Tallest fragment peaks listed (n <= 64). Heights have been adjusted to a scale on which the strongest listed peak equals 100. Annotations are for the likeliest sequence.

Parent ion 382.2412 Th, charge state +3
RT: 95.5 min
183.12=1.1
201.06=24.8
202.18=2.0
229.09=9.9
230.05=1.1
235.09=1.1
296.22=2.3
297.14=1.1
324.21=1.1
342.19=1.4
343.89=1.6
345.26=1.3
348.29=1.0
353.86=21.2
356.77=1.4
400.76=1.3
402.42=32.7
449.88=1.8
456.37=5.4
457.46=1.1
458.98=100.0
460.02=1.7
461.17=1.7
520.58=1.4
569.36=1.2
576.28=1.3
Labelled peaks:
456.37	y4
353.86	y6 2+
402.42	y7 2+
458.98	y8 2+
229.09	b2
201.06	a2
457.46	y4 M+1
Peptide call: DIIPHIPKLV (confidence 0.99)
Elemental formula: C55H93N13O13
Error: +0.2 ppm
Intensity explained: 88%
Protein: mRNA export factor elf1 (elf1, O14134)
Position in protein: 214-223
Protein's organism: Schizosaccharomyces pombe
Observed mass: 1143.702 Da
Order not fixed by the main ion series: D1-I2, H5-I6, P7-V10

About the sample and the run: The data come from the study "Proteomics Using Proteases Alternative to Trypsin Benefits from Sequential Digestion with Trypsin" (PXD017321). Organism: Schizosaccharomyces pombe OY26. The sample: strain: oy26; material: whole cell lysate; extract: in-gel digest with AspN. The proteins were cleaved with Asp-N. Note that the data were acquired on LTQ Orbitrap Elite with CID fragmentation. The fragment scans are low resolution (about ±0.5 m/z).